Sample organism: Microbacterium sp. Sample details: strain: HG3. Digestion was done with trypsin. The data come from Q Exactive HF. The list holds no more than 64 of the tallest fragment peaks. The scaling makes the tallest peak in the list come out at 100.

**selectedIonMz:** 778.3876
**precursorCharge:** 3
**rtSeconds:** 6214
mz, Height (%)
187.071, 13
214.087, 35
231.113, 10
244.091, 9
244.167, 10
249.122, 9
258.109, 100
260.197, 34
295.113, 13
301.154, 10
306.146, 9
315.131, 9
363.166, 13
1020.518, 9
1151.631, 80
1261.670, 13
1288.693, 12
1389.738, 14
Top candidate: AADAGFTFYTHPEIEFYLLK
Confidence in the match: 90%
Calculated monoisotopic mass: 2332.1416 Da; Precursor error: -0.3 ppm; Intensity explained: 74%; Bond coverage: 5 of 19; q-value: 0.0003; Observed mass: 2332.141 Da; Residues whose order the peaks leave open: A1-D3, A4-Y9, P12-L18, L19-K20
Annotated peaks:
187.071 → internal AD
231.113 → internal FT-H2O
244.091 → internal DAG
249.122 → internal FT
258.109 → b3
260.197 → y2
306.146 → internal GFT
315.131 → internal ADAG
1151.631 → y9
1288.693 → y10
1389.738 → y11